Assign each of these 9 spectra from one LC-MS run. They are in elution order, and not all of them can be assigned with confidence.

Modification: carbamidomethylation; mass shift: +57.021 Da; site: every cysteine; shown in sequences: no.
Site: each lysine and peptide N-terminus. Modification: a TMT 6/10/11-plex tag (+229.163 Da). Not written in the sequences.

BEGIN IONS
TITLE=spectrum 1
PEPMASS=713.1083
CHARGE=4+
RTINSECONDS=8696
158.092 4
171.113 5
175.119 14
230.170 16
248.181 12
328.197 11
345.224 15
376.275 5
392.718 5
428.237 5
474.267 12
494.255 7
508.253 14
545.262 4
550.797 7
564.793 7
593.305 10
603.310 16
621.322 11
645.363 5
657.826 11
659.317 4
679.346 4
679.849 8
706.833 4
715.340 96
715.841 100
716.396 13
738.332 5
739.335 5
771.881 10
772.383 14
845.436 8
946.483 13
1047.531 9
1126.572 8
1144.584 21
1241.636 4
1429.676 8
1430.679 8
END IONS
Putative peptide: RWM[Oxidation]EACLGEDLPPTTELEEGLR as its M+2 isotope (0.85); alternatively other (0.15)
Ion assignments: 175.119 = y1, 345.224 = y3, 474.267 = y4, 603.310 = y5, 716.396 = y6, 845.436 = y7, 946.483 = y8, 1047.531 = y9, 1144.584 = y10, 1241.636 = y11, 621.322 = y11(2+), 158.092 = y1-NH3, 328.197 = y3-NH3, 1126.572 = y10-H2O, 1429.676 = b10-CH4SO, 738.332 = b10-H2O(2+), 230.170 = tag ion, 1430.679 = b10-CH4SO M+1

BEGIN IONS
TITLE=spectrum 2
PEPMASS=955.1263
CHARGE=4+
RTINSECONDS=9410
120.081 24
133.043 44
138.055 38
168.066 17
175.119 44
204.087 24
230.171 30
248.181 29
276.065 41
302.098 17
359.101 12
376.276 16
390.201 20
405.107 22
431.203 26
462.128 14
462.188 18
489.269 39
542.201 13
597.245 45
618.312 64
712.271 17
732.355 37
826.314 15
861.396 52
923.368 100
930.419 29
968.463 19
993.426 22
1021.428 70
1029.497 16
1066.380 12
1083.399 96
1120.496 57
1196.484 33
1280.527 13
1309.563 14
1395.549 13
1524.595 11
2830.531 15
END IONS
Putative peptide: CVENECVCDEGFTGEDCSELICPNDCFDR as its M+2 isotope (0.99)
Ion assignments: 175.119 = y1, 597.245 = y4, 712.271 = y5, 826.314 = y6, 923.368 = y7, 462.188 = y7(2+), 1083.399 = y8, 542.201 = y8(2+), 1196.484 = y9, 1309.563 = y10, 390.201 = b1, 489.269 = b2, 618.312 = b3, 732.355 = b4, 861.396 = b5, 1021.428 = b6, 1120.496 = b7, 1280.527 = b8, 1395.549 = b9, 1524.595 = b10, 1066.380 = y8-NH3, 276.065 = CD internal, 302.098 = DEG internal, 405.107 = CDE internal, 462.128 = CDEG internal, 120.081 = immonium F, 133.043 = immonium C(cam), 230.171 = tag ion

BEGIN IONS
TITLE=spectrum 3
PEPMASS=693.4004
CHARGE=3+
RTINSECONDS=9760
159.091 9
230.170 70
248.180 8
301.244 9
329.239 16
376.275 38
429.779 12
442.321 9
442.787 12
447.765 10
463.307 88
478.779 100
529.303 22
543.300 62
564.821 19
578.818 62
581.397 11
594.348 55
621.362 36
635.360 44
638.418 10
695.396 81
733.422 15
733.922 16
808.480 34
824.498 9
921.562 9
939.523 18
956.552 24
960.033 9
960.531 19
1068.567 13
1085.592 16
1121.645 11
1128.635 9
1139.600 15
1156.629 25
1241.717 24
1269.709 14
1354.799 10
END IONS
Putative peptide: VIRGWDEALLTMSK as its M+1 isotope (0.99)
Ion assignments: 376.275 = y1, 463.307 = y2, 594.348 = y3, 695.396 = y4, 808.480 = y5, 921.562 = y6, 1121.645 = y8, 329.239 = b1, 442.321 = b2, 956.552 = b6, 478.779 = b6(2+), 1085.592 = b7, 543.300 = b7(2+), 1156.629 = b8, 578.818 = b8(2+), 1269.709 = b9, 635.360 = b9(2+), 581.397 = b3-NH3, 638.418 = b4-NH3, 824.498 = b5-NH3, 939.523 = b6-NH3, 1068.567 = b7-NH3, 1139.600 = b8-NH3, 733.422 = b11-H2O(2+), 301.244 = a1, 1128.635 = a8, 1241.717 = a9, 159.091 = immonium W, 230.170 = tag ion, 733.922 = b11-H2O(2+) M+1

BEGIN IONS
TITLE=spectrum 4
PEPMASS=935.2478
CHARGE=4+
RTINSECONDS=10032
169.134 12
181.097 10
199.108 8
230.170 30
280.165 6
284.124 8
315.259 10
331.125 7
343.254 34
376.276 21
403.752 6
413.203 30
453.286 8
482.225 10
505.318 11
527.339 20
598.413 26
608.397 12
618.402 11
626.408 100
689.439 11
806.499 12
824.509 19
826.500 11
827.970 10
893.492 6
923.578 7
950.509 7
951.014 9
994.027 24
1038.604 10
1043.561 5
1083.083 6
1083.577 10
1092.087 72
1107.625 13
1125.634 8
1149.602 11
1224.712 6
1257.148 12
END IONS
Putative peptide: LPSVPTVDSVSQDPVSNMSITERLEHALEK as its M+1 isotope (0.90); alternatively LPSVPTVDSVSQ[Deamidated]DPVSNMSITERLEHALEK (0.10)
Ion assignments, assuming the first: 376.276 = y1, 505.318 = y2, 618.402 = y3, 689.439 = y4, 826.500 = y5, 827.970 = y12(2+), 893.492 = y13(2+), 950.509 = y14(2+), 994.027 = y15(2+), 1043.561 = y16(2+), 1092.087 = y17(2+), 1149.602 = y18(2+), 1257.148 = y20(2+), 343.254 = b1, 527.339 = b3, 626.408 = b4, 824.509 = b6, 923.578 = b7, 1038.604 = b8, 1125.634 = b9, 1224.712 = b10, 1083.083 = y17-H2O(2+), 1083.577 = y17-NH3(2+), 608.397 = b4-H2O, 806.499 = b6-H2O, 1107.625 = b9-H2O, 315.259 = a1, 598.413 = a4, 181.097 = PT-H2O internal, 199.108 = PT internal, 331.125 = SQD internal, 413.203 = PTVD internal, 230.170 = tag ion, 951.014 = y14(2+) M+1

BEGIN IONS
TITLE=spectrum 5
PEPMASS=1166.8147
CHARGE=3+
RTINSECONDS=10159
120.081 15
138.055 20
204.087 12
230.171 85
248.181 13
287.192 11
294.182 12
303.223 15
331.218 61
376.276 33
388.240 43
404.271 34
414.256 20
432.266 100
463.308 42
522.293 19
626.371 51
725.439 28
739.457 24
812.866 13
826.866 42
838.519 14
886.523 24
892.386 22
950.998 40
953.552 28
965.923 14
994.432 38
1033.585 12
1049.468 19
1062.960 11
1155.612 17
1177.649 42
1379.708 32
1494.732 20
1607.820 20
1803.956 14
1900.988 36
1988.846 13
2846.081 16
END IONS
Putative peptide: GEERPYCEICEMFGHWATNCNDDETF as its M+2 isotope (0.55); alternatively other (0.45)
Ion assignments: 287.192 = b1, 826.866 = b11(2+), 892.386 = b12(2+), 965.923 = b13(2+), 994.432 = b14(2+), 1062.960 = b15(2+), 388.240 = a2, 120.081 = immonium F, 230.171 = tag ion

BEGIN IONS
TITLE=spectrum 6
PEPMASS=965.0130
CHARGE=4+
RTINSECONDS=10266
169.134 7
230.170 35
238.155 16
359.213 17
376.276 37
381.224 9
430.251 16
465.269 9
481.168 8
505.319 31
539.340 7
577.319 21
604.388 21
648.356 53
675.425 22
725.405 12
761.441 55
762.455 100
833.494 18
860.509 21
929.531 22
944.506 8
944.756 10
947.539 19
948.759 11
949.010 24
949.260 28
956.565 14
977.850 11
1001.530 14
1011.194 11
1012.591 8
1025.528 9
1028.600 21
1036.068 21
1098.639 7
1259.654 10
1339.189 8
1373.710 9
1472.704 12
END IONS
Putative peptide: EAFAIVSVPVSEIRDLDFANDASSM[Oxidation]LASAVEK as its M+1 isotope (0.90)
Ion assignments: 376.276 = y1, 505.319 = y2, 604.388 = y3, 675.425 = y4, 762.455 = y5, 833.494 = y6, 359.213 = b1, 430.251 = b2, 577.319 = b3, 648.356 = b4, 761.441 = b5, 860.509 = b6, 947.539 = b7, 1036.068 = b17(2+), 1259.654 = b21(2+), 929.531 = b7-H2O, 1028.600 = b8-H2O, 948.759 = prec-CH4SO(4+), 230.170 = tag ion, 949.010 = prec-CH4SO(4+) M+1, 949.260 = prec-CH4SO(4+) M+2

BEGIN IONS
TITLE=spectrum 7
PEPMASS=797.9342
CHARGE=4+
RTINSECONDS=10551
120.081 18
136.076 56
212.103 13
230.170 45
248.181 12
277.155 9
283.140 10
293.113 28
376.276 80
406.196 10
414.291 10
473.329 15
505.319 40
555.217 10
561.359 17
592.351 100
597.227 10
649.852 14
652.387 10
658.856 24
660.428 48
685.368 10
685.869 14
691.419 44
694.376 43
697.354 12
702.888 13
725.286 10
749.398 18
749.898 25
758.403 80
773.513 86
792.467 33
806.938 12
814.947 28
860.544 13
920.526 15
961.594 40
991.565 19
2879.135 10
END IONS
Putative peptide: ALFVISM[Oxidation]SDNGAQIYELVAQTVSEK as its M+1 isotope (0.80); alternatively ALFVISM[Oxidation]SDN[Deamidated]GAQIYELVAQTVSEK (0.15)
Ion assignments, assuming the first: 376.276 = y1, 505.319 = y2, 592.351 = y3, 691.419 = y4, 792.467 = y5, 920.526 = y6, 991.565 = y7, 414.291 = b2, 561.359 = b3, 660.428 = b4, 773.513 = b5, 860.544 = b6, 277.155 = IY internal, 293.113 = YE internal, 406.196 = IYE internal, 120.081 = immonium F, 136.076 = immonium Y, 230.170 = tag ion

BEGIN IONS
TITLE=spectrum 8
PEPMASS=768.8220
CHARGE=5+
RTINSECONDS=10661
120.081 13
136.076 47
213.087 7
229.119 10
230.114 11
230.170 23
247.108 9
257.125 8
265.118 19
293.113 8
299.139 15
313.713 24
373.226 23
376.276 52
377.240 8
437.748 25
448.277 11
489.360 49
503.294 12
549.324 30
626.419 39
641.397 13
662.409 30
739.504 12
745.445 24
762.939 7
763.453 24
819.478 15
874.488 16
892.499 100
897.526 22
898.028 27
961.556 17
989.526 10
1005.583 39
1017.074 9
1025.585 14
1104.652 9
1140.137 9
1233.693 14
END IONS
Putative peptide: FATLTELVEYYTQQQGVLQDRDGTIIHLK as its M+2 isotope (0.99)
Ion assignments: 376.276 = y1, 489.360 = y2, 626.419 = y3, 313.713 = y3(2+), 739.504 = y4, 641.397 = y9(2+), 762.939 = y11(2+), 819.478 = y12(2+), 897.526 = y14(2+), 961.556 = y15(2+), 1025.585 = y16(2+), 1140.137 = y18(2+), 377.240 = b1, 448.277 = b2, 549.324 = b3, 662.409 = b4, 763.453 = b5, 892.499 = b6, 1005.583 = b7, 1104.652 = b8, 1233.693 = b9, 1017.074 = y16-NH3(2+), 745.445 = b5-H2O, 874.488 = b6-H2O, 229.119 = VE internal, 230.114 = TQ internal, 247.108 = YT-H2O internal, 257.125 = QQ internal, 265.118 = YT internal, 293.113 = EY internal, 120.081 = immonium F, 136.076 = immonium Y, 230.170 = tag ion, 898.028 = y14(2+) M+1

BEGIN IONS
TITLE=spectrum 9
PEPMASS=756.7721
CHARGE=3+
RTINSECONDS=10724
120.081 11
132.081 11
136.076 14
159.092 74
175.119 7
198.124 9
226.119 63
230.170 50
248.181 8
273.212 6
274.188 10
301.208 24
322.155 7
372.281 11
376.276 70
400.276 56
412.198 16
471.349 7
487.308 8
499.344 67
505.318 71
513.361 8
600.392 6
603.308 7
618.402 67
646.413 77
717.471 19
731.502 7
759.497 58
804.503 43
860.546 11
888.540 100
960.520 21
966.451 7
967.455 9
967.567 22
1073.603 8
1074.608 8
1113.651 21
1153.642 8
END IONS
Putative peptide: AVVFLEPQWYSVLEK as its M+2 isotope (0.99)
Ion assignments: 376.276 = y1, 505.318 = y2, 618.402 = y3, 717.471 = y4, 804.503 = y5, 967.567 = y6, 1153.642 = y7, 301.208 = b1, 400.276 = b2, 499.344 = b3, 646.413 = b4, 759.497 = b5, 888.540 = b6, 1113.651 = b8, 487.308 = y2-H2O, 600.392 = y3-H2O, 273.212 = a1, 372.281 = a2, 471.349 = a3, 731.502 = a5, 860.546 = a6, 198.124 = PQ-CO internal, 226.119 = PQ internal, 412.198 = PQW internal, 120.081 = immonium F, 136.076 = immonium Y, 159.092 = immonium W, 230.170 = tag ion

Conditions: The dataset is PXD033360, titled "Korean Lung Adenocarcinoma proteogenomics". The sample was sourced from Homo sapiens. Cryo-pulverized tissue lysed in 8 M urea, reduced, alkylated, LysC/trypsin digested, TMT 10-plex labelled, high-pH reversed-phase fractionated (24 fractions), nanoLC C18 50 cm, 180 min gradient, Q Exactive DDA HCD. Conditions of this sample: material: lung tissue; clinical group: never-smoker lung adenocarcinoma without EGFR or ALK alteration; extract: tryptic peptides, high-pH reversed-phase fraction, global proteome; fraction: 20. Proteolytic enzyme: trypsin. These are HCD spectra acquired on Q Exactive.